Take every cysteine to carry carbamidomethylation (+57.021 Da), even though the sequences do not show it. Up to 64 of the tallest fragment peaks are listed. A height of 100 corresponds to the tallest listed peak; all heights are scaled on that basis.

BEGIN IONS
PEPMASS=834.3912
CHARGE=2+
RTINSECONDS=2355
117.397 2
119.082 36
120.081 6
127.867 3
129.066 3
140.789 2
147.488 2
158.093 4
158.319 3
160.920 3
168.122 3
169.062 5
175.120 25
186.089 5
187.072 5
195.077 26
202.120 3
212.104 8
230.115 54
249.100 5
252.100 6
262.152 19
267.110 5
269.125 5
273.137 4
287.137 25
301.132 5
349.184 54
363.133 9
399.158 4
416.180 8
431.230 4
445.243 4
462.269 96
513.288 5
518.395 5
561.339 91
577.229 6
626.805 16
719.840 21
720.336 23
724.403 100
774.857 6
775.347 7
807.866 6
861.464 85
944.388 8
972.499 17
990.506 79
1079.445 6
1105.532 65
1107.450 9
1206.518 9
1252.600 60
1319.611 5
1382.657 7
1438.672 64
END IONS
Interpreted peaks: 724.403 y6, 462.269 y4, 561.339 y5, 861.464 y7, 990.506 y8, 1105.532 y9, 1438.672 y12, 1252.600 y10, 230.115 b2, 349.184 y3, 287.137 b3, 175.120 y1, 720.336 y12²⁺+i, 719.840 y12²⁺, 262.152 y2, 972.499 y8-H2O, 626.805 y10²⁺, 1206.518 b10, 1107.450 b9, 416.180 b4, 212.104 b2-H2O, 944.388 b8, 775.347 y13-NH3²⁺, 1079.445 a9, 120.081 imm(F), 774.857 y13-H2O²⁺, 301.132 int HY, 267.110 int EH, 249.100 int EH-H2O, 186.089 int QG, 187.072 int GQ(deam), 513.288 int HYVL, 269.125 b3-H2O, 399.158 b4-NH3, 431.230 y7²⁺, 158.093 y1-NH3, 445.243 y4-NH3, 273.137 int HY-CO, 202.120 a2
Best candidate: TQGQ(deam)FDEHYVLSSR (almost certain)
PTMs: deamidation on Q4
Theoretical neutral mass: 1666.7587 Da
Backbone bonds with an ion: 12 of 13
Source protein: Creatine kinase S-type, mitochondrial (CKMT2, P17540)
Position in protein: 151-164
Protein's organism: Homo sapiens
Stretches of unproven order: T1-Q2

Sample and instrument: The sample was prepared from Homo sapiens. The fragmentation method was HCD.